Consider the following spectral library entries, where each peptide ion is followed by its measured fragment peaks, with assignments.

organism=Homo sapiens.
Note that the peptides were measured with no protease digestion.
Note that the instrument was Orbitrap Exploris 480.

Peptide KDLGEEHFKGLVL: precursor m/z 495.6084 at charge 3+
101.107	4	a1
102.055	5	E immonium
110.071	19	H immonium
120.081	6	F immonium
123.117	9	?
129.102	51	?
132.066	4	?
132.102	81	y1
133.086	5	?
143.095	5	?
143.118	5	?
171.113	4	?
185.165	4	?
201.123	12	?
202.107	6	?
223.119	15	?
226.119	6	b2-H2O
227.102	9	b2-NH3
229.119	5	?
231.171	19	y2
244.129	7	b2
274.129	5	?
283.174	4	?
284.685	5	?
327.708	4	?
338.708	10	?
355.064	17	?
366.092	6	?
384.023	5	?
392.232	4	?
398.277	4	int(KGLV)
403.880	10	?
405.192	8	b7++
405.997	16	?
407.255	5	y7++
409.557	13	?
410.269	4	?
424.007	75	?
426.275	4	?
431.231	4	?
436.904	70	?
437.986	43	?
442.019	4	?
442.579	100	?
446.227	6	?
446.568	4	?
451.911	11	?
452.297	4	?
452.788	18	?
464.037	6	?
471.774	5	y8++
474.600	4	?
474.932	4	?
480.273	8	?
485.266	7	?
489.934	36	p-NH3+++
492.270	4	?
517.351	5	?
541.803	11	?
542.776	8	b9++
543.278	13	b5
545.348	4	?
549.783	7	?
555.801	5	y10-H2O++
562.281	6	b10-H2O++
562.777	11	b10-NH3++
564.806	7	y10++
571.286	20	b10++
590.807	3	?
599.317	29	?
605.318	11	?
613.316	7	?
613.830	32	?
618.824	4	b11-H2O++
619.317	14	b11-NH3++
621.346	12	y11++
627.829	52	b11++
634.096	4	?
635.095	7	?
654.851	6	?
663.366	16	?
668.850	13	b12-NH3++
672.321	9	b6
676.443	10	y6
677.360	49	b12++
681.285	3	?
686.372	4	?
734.453	4	?
809.380	7	b7
813.502	4	y7
819.504	5	?
898.445	7	?
956.450	10	b8
973.477	4	?
997.512	10	?
1011.527	5	?
1013.469	4	?
1110.594	5	y10-H2O
1126.555	9	?
1225.623	5	?
Confidence: 99%

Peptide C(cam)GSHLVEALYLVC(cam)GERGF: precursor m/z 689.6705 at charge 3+
101.071	2	?
102.055	5	E immonium
104.053	1	?
110.071	3	H immonium
117.103	1	?
119.050	2	?
120.081	9	F immonium
129.103	8	?
133.043	6	a1
133.086	3	?
136.076	78	Y immonium
143.118	1	?
155.070	1	?
166.086	4	y1
173.129	1	?
177.102	1	?
178.054	5	?
183.149	1	?
185.165	6	int(LV-CO)
187.072	1	int(GE)
213.161	3	int(LV)
223.107	3	y2
232.112	1	int(VC(cam)-CO)
249.160	6	int(LY-CO)
260.106	2	int(VC(cam))
277.155	6	int(LY)
327.654	1	b6++
347.105	1	int(C(cam)GE)
354.150	1	y6-H2O++
354.645	1	y6-NH3++
362.181	2	y3-NH3
363.155	12	y6++
379.210	6	y3
392.178	4	b7++
412.690	9	y7++
427.696	19	b8++
442.151	2	b4
448.042	1	?
469.229	3	y8++
470.241	6	?
484.238	19	b9++
484.325	1	?
486.178	1	?
503.203	2	int(C(cam)GER)
508.251	5	y4
509.233	3	?
527.239	2	a5
550.762	3	y9++
551.775	3	?
555.234	6	b5
565.274	38	y5
565.656	1	?
602.273	2	?
622.311	6	b11++
626.296	1	?
647.654	3	?
647.902	2	?
654.304	7	b6
668.413	1	?
668.664	2	?
668.926	3	?
694.351	1	?
700.351	1	?
707.294	1	y6-H2O
708.274	3	y6-NH3
715.354	1	?
722.013	1	?
725.305	100	y6
727.302	9	?
756.355	1	?
783.344	8	b7
785.376	1	?
821.758	1	?
824.374	69	y7
836.385	2	?
837.370	1	?
854.384	42	b8
895.468	1	?
916.450	1	?
922.954	4	b16++
923.446	5	?
930.466	1	?
935.448	1	?
937.459	29	y8
940.489	2	?
949.458	2	b9-H2O
950.453	2	b9-H2O isotope
951.452	3	b17++
967.469	67	b9
1017.470	1	?
1100.523	13	y9
1112.535	1	?
1113.515	2	?
1130.533	42	b10
1243.619	13	b11
1342.701	3	b12
Confidence: 90%

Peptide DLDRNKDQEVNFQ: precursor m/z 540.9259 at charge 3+
101.071	19	Q immonium
102.055	28	E immonium
110.071	5	?
116.071	7	?
120.081	100	F immonium
129.066	3	y1-H2O
129.102	20	?
130.050	68	y1-NH3
133.061	3	?
136.076	6	?
146.081	8	?
147.076	85	y1
178.053	8	?
201.124	29	a2
210.026	6	?
217.098	4	?
223.108	3	?
229.119	12	b2
234.124	6	?
244.094	5	int(DQ)
245.092	5	?
258.109	3	int(QE)
277.118	8	y2-NH3
294.145	22	y2
316.165	3	?
372.178	3	?
373.139	5	int(DQE)
395.867	3	?
416.241	7	?
429.211	4	b7++
477.231	4	?
484.233	3	b8-H2O++
484.730	5	b8-NH3++
493.239	9	b8++
500.251	5	b4
518.261	3	?
526.254	3	?
529.571	3	?
534.918	3	p-H2O+++
535.254	6	p-NH3+++
543.762	8	?
544.271	4	?
548.755	5	b9-H2O++
549.251	9	b9-NH3++
557.760	39	b9++
562.755	6	?
579.362	4	?
584.787	5	?
589.777	3	?
592.281	5	?
593.298	18	?
593.791	7	?
597.754	3	?
598.287	7	b10-H2O++
598.783	10	b10-NH3++
600.790	3	?
601.282	7	?
604.301	7	?
606.271	6	?
606.781	5	?
607.293	24	b10++
608.305	6	?
614.287	7	b5
614.784	8	?
615.803	4	?
624.294	3	?
631.304	9	?
631.795	3	?
641.806	4	?
646.798	6	?
647.292	9	?
650.323	7	?
655.316	4	b11-H2O++
655.805	21	b11-NH3++
658.318	4	?
664.316	67	b11++
666.841	3	?
671.293	4	?
679.809	4	?
680.316	5	?
688.314	7	y11-NH3++
703.374	6	?
706.833	3	?
711.822	3	?
715.344	9	?
720.327	5	?
720.831	5	?
723.854	15	?
728.847	10	b12-H2O++
729.339	17	b12-NH3++
737.851	29	b12++
742.383	5	b6
746.367	4	?
746.863	5	?
857.415	9	b7
947.456	3	?
985.476	7	b8
1114.517	5	b9
1124.508	3	?
1213.557	4	?
Confidence: 99%

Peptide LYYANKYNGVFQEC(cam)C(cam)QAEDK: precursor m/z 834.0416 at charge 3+
101.071	10	Q immonium
120.081	40	F immonium
129.102	14	y1-H2O
133.043	4	C(cam) immonium
136.076	78	Y immonium
138.055	5	?
143.070	4	?
147.113	9	y1
165.103	6	?
173.093	4	int(AE-CO)
178.053	11	?
201.088	5	int(AE)
204.087	7	?
210.026	12	?
226.119	5	?
243.147	4	int(NK)
244.128	4	y2-H2O
249.160	100	a2
258.109	4	int(QE)
262.140	19	y2
271.142	4	int(NGV)
276.135	13	int(FQ)
277.156	52	b2
373.172	6	y3-H2O
391.183	10	y3
405.178	4	int(FQE)
440.218	13	b3
455.672	6	y7++
462.221	17	y4
471.074	4	?
477.244	4	int(YANK)
511.258	4	b4
520.185	3	?
535.750	4	b9-NH3++
544.266	6	b9++
562.302	4	?
571.291	4	?
573.251	4	y5-NH3
575.220	12	y9-H2O++
579.802	11	?
584.225	6	y9++
584.712	4	?
590.279	8	y5
593.797	4	b10++
625.300	3	b5
640.315	4	?
640.742	4	?
649.226	6	?
649.747	4	?
657.758	20	y10++
676.341	7	?
747.379	6	?
750.310	18	y6
754.363	5	?
796.396	5	?
801.911	6	?
811.374	7	?
825.391	5	?
882.449	5	?
910.320	35	?
911.357	12	?
912.325	5	?
916.454	5	b7
938.403	5	y15++
942.445	5	?
942.935	5	?
943.442	6	?
995.432	12	y16++
1021.364	7	y8-H2O
1022.421	9	y17-NH3++
1030.525	5	?
1030.949	21	y17++
1039.384	53	y8
1057.508	7	?
1086.018	4	?
1086.521	7	?
1087.036	6	?
1087.522	20	b9
1103.485	4	y18-H2O++
1103.972	18	y18-NH3++
1112.483	71	y18++
1141.537	3	?
1150.407	14	y9-NH3
1151.442	8	?
1152.537	4	?
1167.440	31	y9
1169.532	7	?
1170.584	4	?
1185.540	7	?
1186.590	27	b10
1194.011	13	y19++
1279.470	5	?
1297.501	4	y10-NH3
1314.513	39	y10
1333.649	7	b11
1334.684	5	?
1470.585	5	y12
1471.622	4	?
1584.654	4	y13
1585.638	4	?
Confidence: 99%

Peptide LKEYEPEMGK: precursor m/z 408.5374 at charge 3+
101.071	4	?
102.055	51	E immonium
104.053	10	M immonium
107.050	4	?
110.071	17	?
116.071	4	?
120.081	33	?
129.067	5	?
129.102	95	y1-H2O
130.050	15	?
130.087	8	y1-NH3
136.076	70	Y immonium
141.103	5	?
144.048	4	?
146.082	7	?
147.113	19	y1
156.077	6	?
160.097	4	?
172.043	4	?
178.054	16	?
181.097	4	?
186.123	8	y2-H2O
187.109	4	y2-NH3
199.108	11	int(EP-CO)
204.135	36	y2
209.094	5	int(EP-H2O)
210.026	4	?
213.124	5	?
219.078	12	?
227.103	28	int(EP)
229.002	15	?
233.129	6	?
240.136	6	?
242.187	11	b2
247.108	9	?
249.124	12	?
253.653	18	?
261.124	4	?
265.120	6	int(EY-CO)
271.028	14	?
272.133	8	y5-H2O++
275.104	5	int(EY-H2O)
281.139	84	y5++
291.926	5	?
293.114	6	int(EY)
295.663	18	?
309.172	5	?
316.176	10	?
317.980	7	?
318.174	22	?
332.168	11	b5++
335.175	55	y3
338.136	4	?
349.077	6	?
353.220	10	b3-H2O
357.694	6	?
358.143	8	int(PEM)
371.230	8	b3
380.698	5	b6++
381.701	7	?
390.197	10	?
393.213	5	?
402.538	7	p-H2O+++
415.169	7	?
421.208	5	int(KEY)
422.157	5	int(EYE)
433.175	5	?
435.219	4	?
441.766	5	?
446.207	21	y4-H2O
446.895	8	?
447.221	7	?
449.201	13	?
455.251	7	?
464.218	23	y4
473.759	14	?
482.260	26	?
500.270	5	?
501.310	6	?
506.283	7	?
522.256	9	?
525.250	13	?
528.792	8	?
534.295	12	b4
537.751	4	?
539.279	6	?
543.260	5	y5-H2O
546.755	17	y9-H2O++
550.251	14	int(KEYE)
555.762	8	y9++
561.271	100	y5
578.248	7	?
615.351	5	?
631.873	6	?
645.323	4	b5-H2O
663.335	18	b5
667.394	9	?
672.302	10	y6-H2O
686.399	8	?
849.462	6	?
Confidence: 99%

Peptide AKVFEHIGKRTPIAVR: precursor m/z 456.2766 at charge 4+
102.055	4	E immonium
110.071	10	H immonium
112.076	3	?
115.022	3	?
116.071	1	?
120.081	12	F immonium
128.070	2	?
129.102	81	?
130.050	3	?
133.043	3	?
136.075	4	?
146.081	5	?
155.118	2	?
156.078	1	?
160.043	13	?
160.097	3	?
161.027	4	?
173.092	2	?
175.119	6	y1
176.020	7	?
178.053	14	?
179.048	8	?
182.082	1	?
183.114	3	b2-NH3
194.031	2	?
196.065	1	?
200.140	9	b2
201.087	3	?
210.025	6	?
212.042	3	?
219.150	7	?
243.087	4	?
244.066	2	?
246.080	3	?
247.145	3	?
256.167	2	?
260.041	2	?
262.057	9	?
264.054	2	?
294.029	5	?
296.027	2	?
299.207	2	b3
334.727	2	?
341.020	2	?
342.697	2	?
345.223	2	y3
356.694	3	b6++
359.030	7	?
359.135	20	?
369.050	2	?
370.909	3	y10+++
387.062	4	?
396.096	2	?
399.240	2	?
406.764	1	y7++
414.107	8	?
414.173	2	?
416.596	10	y11+++
421.091	2	?
434.261	6	?
434.510	8	?
438.517	9	y15++++
438.768	11	y15++++ isotope
439.102	100	?
440.087	2	?
452.022	4	p-NH3++++
452.274	2	p-NH3++++ isotope
453.608	3	?
453.951	2	?
459.609	3	y12+++
490.808	1	y9-NH3++
499.318	32	y9++
503.293	2	?
508.633	24	y13+++
513.249	2	int(VFEH)
522.229	2	?
526.978	2	?
527.304	2	?
535.647	2	?
536.318	2	?
540.313	2	?
541.655	62	y14+++
541.990	67	y14+++ isotope
545.320	1	?
555.360	2	y5
555.861	17	y10++
575.322	2	b5
583.236	2	?
584.158	1	?
584.358	6	y15+++
584.686	8	?
624.392	12	y11++
641.344	2	?
680.402	2	y12-NH3++
680.892	2	?
684.380	1	a6
688.910	18	y12++
712.380	6	b6
762.444	13	y13++
905.479	3	?
Confidence: 99%